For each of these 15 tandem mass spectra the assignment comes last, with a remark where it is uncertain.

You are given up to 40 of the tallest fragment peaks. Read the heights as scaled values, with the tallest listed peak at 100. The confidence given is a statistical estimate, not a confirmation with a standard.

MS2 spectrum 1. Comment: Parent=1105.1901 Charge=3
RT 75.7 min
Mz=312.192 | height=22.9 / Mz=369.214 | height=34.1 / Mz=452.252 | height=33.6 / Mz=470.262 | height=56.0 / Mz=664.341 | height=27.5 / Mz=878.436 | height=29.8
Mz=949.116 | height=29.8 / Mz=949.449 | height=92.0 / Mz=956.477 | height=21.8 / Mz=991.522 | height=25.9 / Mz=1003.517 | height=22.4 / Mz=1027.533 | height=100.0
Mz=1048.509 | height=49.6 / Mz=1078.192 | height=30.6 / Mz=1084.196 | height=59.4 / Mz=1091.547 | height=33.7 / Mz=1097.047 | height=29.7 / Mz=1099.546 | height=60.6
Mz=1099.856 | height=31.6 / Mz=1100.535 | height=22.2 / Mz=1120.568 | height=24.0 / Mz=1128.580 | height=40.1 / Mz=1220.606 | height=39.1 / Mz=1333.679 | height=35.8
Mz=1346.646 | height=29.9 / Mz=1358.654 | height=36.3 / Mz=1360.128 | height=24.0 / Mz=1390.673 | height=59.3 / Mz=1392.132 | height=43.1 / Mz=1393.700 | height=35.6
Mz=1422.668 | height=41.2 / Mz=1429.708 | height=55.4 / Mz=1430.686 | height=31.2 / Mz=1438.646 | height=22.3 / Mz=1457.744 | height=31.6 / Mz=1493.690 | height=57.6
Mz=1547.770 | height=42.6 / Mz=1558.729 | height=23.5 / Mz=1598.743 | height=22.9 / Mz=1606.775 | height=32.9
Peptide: TPIGTPAM(diox)NMATPTPGHIM(ox)SMTPEQLQAWR (20%) or TPIGTPAMNM(diox)ATPTPGHIM(ox)SMTPEQLQAWR (15%)
Neutral mass: 3312.548 Da
Peak annotations (first sequence):
  312.192 b3+
  369.214 b4+
  452.252 b5-H2O+
  470.262 b5+
  949.449 y16++
  1027.533 y8+
  1048.509 y18++
  1128.580 y9+
  1346.646 y11+
  1493.690 y12+
  1606.775 y13+

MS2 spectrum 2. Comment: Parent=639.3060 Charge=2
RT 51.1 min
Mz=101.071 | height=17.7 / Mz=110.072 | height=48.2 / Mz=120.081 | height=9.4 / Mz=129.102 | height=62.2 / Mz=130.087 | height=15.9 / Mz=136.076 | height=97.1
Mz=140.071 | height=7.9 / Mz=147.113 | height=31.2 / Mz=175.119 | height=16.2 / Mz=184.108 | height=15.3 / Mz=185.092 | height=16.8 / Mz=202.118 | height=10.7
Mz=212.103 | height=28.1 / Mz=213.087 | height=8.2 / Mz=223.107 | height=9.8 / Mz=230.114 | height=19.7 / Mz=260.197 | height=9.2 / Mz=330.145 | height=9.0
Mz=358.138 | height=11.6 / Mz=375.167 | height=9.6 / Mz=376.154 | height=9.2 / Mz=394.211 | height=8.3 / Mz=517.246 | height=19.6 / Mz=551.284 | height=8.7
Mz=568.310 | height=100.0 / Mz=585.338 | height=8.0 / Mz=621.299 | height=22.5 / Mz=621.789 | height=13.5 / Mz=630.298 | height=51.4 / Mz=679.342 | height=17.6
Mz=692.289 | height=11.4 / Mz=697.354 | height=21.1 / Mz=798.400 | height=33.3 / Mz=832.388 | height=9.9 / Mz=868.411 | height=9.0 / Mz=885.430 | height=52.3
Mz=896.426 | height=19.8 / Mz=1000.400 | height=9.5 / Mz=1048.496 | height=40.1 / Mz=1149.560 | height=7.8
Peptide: QTYSTEPNN(-nh3)LK (35%) or QTYSTEPN(-nh3)NLK (35%)
Neutral mass: 1276.597 Da
Peak annotations (first sequence):
  101.071 a1+
  129.102 y1-H2O+
  130.087 y1-NH3+
  136.076 Y immonium
  147.113 y1+
  202.118 a2+
  212.103 b2-H2O+
  213.087 b2-NH3+
  230.114 b2+
  260.197 y2+
  375.167 b3-H2O+
  376.154 b3-NH3+
  551.284 y5-NH3+
  568.310 y5+
  630.298 prec-H2O++
  679.342 y6-H2O+
  692.289 b6-H2O+
  697.354 y6+
  798.400 y7+
  868.411 y8-NH3+
  885.430 y8+
  1000.400 b9-H2O+
  1048.496 y9+

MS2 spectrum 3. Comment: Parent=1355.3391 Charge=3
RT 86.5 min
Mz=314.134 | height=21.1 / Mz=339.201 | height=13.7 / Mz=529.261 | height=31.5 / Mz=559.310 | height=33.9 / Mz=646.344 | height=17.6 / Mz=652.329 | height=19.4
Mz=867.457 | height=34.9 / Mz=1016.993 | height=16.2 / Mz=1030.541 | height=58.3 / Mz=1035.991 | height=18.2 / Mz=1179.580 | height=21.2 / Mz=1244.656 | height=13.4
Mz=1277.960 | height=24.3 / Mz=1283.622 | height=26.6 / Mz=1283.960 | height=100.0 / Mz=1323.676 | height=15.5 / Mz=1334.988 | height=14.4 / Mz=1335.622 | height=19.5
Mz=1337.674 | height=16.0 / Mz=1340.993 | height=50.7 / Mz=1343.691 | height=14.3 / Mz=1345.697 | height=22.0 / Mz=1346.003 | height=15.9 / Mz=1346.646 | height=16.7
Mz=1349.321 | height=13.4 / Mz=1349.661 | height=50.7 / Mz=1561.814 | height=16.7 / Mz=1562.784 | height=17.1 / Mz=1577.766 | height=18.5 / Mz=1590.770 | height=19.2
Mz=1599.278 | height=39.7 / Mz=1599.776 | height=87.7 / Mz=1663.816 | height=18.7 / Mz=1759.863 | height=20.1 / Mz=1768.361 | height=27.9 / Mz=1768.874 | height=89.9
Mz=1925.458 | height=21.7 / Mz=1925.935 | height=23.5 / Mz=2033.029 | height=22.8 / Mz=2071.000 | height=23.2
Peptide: no reliable match
Neutral mass: 4062.995 Da

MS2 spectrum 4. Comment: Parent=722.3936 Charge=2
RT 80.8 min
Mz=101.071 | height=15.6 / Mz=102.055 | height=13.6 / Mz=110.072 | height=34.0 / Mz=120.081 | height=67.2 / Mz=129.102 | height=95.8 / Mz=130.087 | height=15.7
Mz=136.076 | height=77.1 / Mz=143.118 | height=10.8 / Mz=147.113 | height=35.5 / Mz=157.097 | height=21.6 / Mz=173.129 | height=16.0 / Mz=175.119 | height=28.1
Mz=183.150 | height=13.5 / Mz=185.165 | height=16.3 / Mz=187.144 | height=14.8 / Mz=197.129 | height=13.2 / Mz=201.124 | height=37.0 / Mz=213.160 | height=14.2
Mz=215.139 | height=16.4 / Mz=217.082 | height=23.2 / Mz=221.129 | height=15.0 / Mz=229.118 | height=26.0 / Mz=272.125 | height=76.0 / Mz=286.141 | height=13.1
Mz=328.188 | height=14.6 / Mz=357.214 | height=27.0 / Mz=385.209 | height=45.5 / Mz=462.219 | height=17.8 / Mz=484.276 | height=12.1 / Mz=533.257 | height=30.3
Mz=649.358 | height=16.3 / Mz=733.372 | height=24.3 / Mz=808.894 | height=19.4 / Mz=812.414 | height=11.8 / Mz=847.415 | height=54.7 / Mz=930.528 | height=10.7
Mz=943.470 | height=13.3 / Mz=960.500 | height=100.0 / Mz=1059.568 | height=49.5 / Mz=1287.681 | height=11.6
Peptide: GVDLVLNSLAEE(cam)K (35%) or GVDLVLNSLAE(cam)EK (35%)
Neutral mass: 1442.773 Da
Peak annotations (first sequence):
  102.055 E immonium
  129.102 a2+
  130.087 y1-NH3+
  147.113 y1+
  157.097 b2+
  173.129 internal SL-CO
  185.165 internal LV-CO
  201.124 internal SL
  213.160 internal LV
  229.118 internal DL
  272.125 b3+
  328.188 internal VDL
  357.214 a4+
  385.209 b4+
  462.219 y3+
  484.276 b5+
  533.257 y4+
  733.372 y6+
  847.415 y7+
  943.470 y8-NH3+
  960.500 y8+
  1059.568 y9+
  1287.681 y11+

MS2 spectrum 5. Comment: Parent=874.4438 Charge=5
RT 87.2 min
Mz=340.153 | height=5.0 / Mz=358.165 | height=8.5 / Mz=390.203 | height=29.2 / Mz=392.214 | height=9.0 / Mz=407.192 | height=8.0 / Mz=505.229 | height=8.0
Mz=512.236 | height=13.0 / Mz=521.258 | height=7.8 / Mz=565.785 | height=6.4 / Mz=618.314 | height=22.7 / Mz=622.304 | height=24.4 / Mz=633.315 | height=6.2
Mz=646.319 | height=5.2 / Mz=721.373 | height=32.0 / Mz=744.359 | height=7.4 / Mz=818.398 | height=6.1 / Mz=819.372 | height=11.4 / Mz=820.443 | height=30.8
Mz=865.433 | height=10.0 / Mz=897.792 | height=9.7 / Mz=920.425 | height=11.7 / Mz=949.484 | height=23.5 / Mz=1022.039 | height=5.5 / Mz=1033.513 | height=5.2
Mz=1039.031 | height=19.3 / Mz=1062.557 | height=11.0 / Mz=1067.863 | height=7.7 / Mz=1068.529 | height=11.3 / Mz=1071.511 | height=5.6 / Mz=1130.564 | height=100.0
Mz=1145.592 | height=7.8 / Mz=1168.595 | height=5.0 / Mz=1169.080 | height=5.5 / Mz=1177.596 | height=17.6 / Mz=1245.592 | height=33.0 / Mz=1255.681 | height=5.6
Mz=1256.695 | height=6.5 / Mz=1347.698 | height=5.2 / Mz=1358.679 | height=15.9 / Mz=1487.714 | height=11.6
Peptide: no reliable match
Neutral mass: 4367.183 Da

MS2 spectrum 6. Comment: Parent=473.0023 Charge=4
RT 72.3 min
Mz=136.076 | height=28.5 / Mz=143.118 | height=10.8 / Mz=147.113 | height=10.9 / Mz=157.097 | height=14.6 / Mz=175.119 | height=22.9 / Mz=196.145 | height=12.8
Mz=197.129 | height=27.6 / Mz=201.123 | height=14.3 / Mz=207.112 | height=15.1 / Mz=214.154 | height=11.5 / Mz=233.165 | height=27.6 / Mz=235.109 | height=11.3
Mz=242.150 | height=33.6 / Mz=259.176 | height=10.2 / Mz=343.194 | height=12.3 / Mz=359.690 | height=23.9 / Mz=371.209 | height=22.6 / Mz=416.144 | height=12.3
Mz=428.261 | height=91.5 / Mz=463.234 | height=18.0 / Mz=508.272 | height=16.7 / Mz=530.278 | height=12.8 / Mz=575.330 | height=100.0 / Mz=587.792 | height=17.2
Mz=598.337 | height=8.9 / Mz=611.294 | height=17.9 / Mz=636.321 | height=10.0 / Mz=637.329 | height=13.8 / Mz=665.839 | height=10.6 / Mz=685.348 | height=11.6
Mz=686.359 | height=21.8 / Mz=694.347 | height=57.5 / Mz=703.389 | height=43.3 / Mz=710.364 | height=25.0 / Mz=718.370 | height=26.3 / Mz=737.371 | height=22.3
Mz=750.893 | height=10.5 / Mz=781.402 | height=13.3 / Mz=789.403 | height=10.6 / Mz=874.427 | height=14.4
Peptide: QIFLGGVDK(cam)HTQFWR (50%) or QIFLGGVDKH(cam)TQFWR (20%) or QIFLGGVD(cam)KHTQFWR (5%)
Neutral mass: 1887.980 Da
Peak annotations (first sequence):
  175.119 y1+
  214.154 a2+
  242.150 b2+
  371.209 b3-H2O+
  463.234 y11+++
  508.272 y3+
  530.278 y7++
  587.792 y8++
  598.337 b6-H2O+
  636.321 y4+
  637.329 y9++
  665.839 y10++
  685.348 y11-H2O++
  694.347 y11++
  737.371 y5+
  750.893 y12++
  874.427 y6+

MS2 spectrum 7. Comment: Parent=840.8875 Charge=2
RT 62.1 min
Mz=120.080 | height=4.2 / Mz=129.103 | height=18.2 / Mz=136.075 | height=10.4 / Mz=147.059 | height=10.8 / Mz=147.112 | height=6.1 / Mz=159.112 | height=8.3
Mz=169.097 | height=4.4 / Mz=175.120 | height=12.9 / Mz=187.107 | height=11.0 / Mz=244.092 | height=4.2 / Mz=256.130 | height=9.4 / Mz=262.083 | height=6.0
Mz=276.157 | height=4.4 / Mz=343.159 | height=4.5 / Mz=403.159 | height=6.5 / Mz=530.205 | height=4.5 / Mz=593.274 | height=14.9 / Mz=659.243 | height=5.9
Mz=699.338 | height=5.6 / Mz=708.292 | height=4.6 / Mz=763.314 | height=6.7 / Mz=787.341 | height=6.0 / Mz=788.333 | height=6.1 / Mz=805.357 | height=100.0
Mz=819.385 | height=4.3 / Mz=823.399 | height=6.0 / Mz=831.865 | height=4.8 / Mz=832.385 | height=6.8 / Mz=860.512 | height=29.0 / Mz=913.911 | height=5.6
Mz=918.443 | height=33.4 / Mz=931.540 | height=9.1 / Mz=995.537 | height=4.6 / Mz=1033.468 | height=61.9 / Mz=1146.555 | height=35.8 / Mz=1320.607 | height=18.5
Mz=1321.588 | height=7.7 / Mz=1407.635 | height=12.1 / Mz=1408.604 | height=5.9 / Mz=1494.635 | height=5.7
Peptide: VSSSC(pam)LDLPDSTEEK (90%)
Neutral mass: 1679.760 Da
Peak annotations:
  129.103 y1-H2O+
  147.112 y1+
  159.112 a2+
  169.097 b2-H2O+
  187.107 b2+
  256.130 b3-H2O+
  262.083 internal SC(pam)
  276.157 y2+
  343.159 b4-H2O+
  530.205 internal PDSTE
  593.274 y5+
  708.292 y6+
  763.314 b7+
  787.341 y7-H2O+
  788.333 y7-NH3+
  805.357 y7+
  831.865 prec-H2O++
  832.385 prec-NH3++
  918.443 y8+
  1033.468 y9+
  1146.555 y10+
  1320.607 y11+
  1407.635 y12+
  1494.635 y13+

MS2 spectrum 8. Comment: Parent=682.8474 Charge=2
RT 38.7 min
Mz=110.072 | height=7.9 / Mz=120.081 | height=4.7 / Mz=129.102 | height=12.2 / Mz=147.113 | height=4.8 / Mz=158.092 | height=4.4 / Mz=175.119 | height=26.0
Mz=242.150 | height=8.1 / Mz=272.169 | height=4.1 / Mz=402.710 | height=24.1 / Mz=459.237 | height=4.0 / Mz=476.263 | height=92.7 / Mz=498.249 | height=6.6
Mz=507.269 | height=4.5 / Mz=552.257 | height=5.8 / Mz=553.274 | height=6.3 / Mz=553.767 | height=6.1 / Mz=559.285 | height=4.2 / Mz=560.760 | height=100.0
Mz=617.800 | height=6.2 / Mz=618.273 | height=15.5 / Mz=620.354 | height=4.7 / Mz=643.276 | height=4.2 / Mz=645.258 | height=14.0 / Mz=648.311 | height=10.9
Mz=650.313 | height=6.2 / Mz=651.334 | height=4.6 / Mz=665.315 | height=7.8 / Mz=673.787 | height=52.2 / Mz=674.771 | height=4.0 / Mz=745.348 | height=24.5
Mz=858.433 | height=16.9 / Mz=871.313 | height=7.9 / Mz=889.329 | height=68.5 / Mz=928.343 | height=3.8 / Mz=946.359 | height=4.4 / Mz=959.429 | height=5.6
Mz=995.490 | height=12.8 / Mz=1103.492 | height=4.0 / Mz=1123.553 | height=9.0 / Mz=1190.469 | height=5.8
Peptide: unassigned
Neutral mass: 1363.680 Da

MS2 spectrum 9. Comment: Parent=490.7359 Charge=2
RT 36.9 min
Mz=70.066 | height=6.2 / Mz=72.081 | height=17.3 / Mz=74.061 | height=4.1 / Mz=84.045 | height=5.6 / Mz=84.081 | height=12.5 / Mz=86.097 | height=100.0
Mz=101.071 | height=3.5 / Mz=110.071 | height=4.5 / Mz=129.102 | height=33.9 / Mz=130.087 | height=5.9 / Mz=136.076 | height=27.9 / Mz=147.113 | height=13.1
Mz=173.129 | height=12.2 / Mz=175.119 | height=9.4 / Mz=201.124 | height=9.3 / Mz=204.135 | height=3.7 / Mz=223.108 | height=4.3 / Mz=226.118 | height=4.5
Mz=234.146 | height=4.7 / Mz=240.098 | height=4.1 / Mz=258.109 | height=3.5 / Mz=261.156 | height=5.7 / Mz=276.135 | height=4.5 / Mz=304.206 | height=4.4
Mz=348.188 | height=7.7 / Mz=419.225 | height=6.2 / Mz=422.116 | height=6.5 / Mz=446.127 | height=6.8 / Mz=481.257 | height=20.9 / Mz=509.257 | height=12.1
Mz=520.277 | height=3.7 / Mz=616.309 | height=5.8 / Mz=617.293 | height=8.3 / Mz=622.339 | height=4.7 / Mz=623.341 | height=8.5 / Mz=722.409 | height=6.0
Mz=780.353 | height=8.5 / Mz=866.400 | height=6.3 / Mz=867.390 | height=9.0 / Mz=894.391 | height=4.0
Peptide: LSYN(-nh3)TASNK (75%)
Neutral mass: 979.457 Da
Peak annotations:
  74.061 T immonium
  84.081 K-NH3 immonium
  86.097 L/I immonium
  129.102 y1-H2O+
  130.087 y1-NH3+
  136.076 Y immonium
  147.113 y1+
  173.129 a2+
  201.124 b2+
  261.156 y2+
  348.188 y3+
  419.225 y4+
  520.277 y5+
  617.293 y6+
  780.353 y7+
  867.390 y8+

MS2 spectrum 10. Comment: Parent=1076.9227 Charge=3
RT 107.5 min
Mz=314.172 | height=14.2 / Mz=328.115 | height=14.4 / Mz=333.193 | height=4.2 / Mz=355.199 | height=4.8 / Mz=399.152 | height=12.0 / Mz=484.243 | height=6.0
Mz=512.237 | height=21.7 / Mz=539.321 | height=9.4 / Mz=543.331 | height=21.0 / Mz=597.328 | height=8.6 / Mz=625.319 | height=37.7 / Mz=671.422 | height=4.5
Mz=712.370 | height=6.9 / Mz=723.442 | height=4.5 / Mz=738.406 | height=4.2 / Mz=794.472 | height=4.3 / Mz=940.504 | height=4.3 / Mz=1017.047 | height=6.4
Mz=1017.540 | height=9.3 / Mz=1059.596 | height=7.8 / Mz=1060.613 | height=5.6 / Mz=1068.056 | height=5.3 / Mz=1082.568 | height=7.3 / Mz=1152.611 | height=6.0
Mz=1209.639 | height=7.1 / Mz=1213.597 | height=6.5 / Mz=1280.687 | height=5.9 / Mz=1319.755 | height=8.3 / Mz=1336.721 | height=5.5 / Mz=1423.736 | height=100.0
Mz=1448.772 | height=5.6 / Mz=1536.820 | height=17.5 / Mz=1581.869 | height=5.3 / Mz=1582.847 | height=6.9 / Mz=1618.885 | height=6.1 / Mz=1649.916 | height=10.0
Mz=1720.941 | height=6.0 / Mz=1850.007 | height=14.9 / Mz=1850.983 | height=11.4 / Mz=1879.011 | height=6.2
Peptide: TISALAIAALAEAAT(-h2o)PYGIESFDSVLKPLWK (35%)
Neutral mass: 3227.746 Da
Peak annotations:
  314.172 internal LAE
  333.193 y2+
  355.199 b4-H2O+
  539.321 b6-H2O+
  543.331 y4+
  671.422 y5+
  723.442 b8-H2O+
  794.472 b9-H2O+
  1017.047 y18++
  1017.540 y18++ isotope
  1152.611 y21++
  1319.755 y11+
  1336.721 y25++
  1448.772 y12+
  1618.885 y14+
  1649.916 b18-H2O+
  1879.011 y16+

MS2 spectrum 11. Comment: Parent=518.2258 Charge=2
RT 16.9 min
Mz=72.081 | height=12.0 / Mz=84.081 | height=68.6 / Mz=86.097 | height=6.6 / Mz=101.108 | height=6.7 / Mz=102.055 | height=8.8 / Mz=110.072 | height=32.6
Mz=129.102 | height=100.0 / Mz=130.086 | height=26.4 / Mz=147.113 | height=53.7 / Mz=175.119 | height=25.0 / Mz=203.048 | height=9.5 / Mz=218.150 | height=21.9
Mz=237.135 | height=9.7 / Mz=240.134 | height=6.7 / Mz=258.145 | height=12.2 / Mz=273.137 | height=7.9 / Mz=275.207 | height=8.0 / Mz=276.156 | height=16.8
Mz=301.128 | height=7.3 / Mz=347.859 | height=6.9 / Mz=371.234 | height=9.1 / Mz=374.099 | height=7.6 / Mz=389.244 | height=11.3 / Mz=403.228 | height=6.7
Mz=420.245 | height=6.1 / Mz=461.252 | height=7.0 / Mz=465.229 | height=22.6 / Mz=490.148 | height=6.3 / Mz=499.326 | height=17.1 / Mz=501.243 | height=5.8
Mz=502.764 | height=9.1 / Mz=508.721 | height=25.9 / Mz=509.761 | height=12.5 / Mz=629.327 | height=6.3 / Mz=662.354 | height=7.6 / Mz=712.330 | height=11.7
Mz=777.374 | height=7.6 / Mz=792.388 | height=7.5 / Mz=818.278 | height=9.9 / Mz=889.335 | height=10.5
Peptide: M(ox)EN(-nh3)GQSTAAK (35%)
Neutral mass: 1034.437 Da
Peak annotations:
  84.081 K-NH3 immonium
  101.108 K immonium
  102.055 E immonium
  129.102 y1-H2O+
  130.086 y1-NH3+
  147.113 y1+
  218.150 y2+
  374.099 b3+
  662.354 y7+
  889.335 b9+

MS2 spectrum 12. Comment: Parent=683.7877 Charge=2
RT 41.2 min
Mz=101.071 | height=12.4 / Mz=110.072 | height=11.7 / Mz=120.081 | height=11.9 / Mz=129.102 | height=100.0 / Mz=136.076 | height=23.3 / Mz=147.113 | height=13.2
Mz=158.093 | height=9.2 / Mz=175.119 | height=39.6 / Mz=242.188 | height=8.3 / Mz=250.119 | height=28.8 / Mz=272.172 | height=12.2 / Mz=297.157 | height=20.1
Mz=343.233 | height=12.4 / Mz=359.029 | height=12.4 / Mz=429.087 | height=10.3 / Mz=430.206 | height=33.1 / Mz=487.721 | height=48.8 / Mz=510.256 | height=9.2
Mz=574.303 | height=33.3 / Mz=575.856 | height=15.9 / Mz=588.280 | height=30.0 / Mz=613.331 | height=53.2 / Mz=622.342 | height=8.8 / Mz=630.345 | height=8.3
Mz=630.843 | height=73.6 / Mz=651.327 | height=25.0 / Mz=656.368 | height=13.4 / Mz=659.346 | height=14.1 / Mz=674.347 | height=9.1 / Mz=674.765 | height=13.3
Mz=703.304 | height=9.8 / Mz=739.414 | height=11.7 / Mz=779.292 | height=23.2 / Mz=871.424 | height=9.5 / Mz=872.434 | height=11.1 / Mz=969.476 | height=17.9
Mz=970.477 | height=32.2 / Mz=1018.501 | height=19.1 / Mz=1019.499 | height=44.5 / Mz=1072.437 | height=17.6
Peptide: (cam)-GYDDRDYYSR (65%)
Neutral mass: 1365.561 Da
Peak annotations:
  136.076 Y immonium
  158.093 y1-NH3+
  175.119 y1+
  250.119 a2+
  430.206 y6++
  487.721 y7++
  588.280 y4+
  703.304 y5+
  779.292 b6+
  1072.437 y8-NH3+

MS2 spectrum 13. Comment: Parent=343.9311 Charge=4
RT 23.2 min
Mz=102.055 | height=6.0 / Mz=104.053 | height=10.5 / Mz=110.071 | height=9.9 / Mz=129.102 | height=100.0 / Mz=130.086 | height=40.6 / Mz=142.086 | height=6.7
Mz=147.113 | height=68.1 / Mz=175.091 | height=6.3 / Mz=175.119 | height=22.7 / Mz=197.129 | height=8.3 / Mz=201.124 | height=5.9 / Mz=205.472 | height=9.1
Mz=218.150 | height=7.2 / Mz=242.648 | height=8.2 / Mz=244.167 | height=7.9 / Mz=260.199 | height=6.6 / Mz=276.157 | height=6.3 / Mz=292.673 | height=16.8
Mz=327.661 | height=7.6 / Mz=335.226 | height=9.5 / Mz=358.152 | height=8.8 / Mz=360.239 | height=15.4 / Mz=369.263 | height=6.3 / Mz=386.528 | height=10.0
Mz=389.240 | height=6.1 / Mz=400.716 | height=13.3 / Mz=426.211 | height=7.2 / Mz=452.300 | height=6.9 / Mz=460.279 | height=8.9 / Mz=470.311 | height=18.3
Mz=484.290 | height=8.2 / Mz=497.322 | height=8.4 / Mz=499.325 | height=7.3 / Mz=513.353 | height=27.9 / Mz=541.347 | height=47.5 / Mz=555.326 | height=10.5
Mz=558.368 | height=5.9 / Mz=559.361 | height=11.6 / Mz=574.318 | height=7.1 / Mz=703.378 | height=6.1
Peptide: SKYH(cam)PDEVGKR (20%) or (cam)-SKYHPDEVGKR (10%) or SK(cam)YHPDEVGKR (5%)
Neutral mass: 1371.695 Da
Peak annotations (first sequence):
  102.055 E immonium
  110.071 H immonium
  175.119 y1+
  360.239 y3+
  386.528 y9+++
  400.716 y7++
  703.378 y6+

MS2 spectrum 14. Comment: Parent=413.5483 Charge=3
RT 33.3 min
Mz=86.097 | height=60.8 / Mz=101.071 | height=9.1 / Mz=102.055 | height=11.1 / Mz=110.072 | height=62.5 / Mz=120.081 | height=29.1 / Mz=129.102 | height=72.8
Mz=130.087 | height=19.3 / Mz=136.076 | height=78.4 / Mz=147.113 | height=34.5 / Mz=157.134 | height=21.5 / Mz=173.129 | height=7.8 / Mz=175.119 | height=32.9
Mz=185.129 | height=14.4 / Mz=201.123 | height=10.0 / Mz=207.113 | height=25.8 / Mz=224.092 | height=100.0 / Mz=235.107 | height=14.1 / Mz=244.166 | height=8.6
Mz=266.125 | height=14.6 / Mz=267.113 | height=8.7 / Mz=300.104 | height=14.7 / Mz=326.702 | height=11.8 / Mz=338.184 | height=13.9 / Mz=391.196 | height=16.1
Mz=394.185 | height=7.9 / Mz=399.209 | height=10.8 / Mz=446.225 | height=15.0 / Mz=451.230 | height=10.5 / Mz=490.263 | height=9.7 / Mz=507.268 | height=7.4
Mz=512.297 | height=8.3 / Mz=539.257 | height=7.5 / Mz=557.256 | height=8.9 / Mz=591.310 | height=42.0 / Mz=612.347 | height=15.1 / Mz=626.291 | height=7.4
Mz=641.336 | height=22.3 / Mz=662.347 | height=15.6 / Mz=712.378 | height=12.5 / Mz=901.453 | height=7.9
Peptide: AH(cam)QLVHEGYK (30%) or (cam)-AHQLVHEGYK (10%)
Neutral mass: 1237.623 Da
Peak annotations (first sequence):
  86.097 L/I immonium
  101.071 Q immonium
  102.055 E immonium
  110.072 H immonium
  129.102 y1-H2O+
  130.087 y1-NH3+
  136.076 Y immonium
  147.113 y1+
  266.125 b2+
  394.185 b3+
  507.268 b4+

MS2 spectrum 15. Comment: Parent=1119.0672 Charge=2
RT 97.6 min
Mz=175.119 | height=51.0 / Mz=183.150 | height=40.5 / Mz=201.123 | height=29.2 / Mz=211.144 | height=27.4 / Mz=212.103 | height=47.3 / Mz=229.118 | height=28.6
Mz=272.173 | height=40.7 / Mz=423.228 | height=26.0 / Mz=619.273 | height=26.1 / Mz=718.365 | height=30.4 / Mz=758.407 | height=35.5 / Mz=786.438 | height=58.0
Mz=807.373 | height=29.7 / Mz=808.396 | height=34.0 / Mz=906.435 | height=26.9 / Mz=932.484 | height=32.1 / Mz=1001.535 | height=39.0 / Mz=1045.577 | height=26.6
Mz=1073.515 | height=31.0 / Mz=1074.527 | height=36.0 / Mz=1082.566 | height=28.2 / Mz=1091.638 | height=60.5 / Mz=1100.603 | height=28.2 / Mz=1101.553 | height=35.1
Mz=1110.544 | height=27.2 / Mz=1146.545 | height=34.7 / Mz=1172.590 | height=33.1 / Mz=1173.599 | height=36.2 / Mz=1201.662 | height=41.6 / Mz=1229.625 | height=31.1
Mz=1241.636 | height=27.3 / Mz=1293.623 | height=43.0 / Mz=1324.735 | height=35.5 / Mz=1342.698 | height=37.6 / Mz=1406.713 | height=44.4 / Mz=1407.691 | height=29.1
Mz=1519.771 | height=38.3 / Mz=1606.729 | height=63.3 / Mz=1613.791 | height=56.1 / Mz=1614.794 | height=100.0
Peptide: VEENFVILFSDLTM(ox)H(cam)ELK (20%) or VEENFVILFSDLTM(ox)HE(cam)LK (10%) or VEENFVILFSD(cam)LTM(ox)HELK (5%)
Neutral mass: 2236.120 Da
Peak annotations (first sequence):
  201.123 a2+
  229.118 b2+
  619.273 b5+
  1110.544 prec-NH3++
  1146.545 y9+
  1293.623 b11+
  1342.698 y11-CH4SO+
  1406.713 b12+
  1519.771 y12+

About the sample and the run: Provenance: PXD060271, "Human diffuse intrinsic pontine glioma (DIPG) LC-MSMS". The sample is from Homo sapiens. The enzyme used for digestion was trypsin. MS/MS on Q Exactive HF, fragmentation by HCD.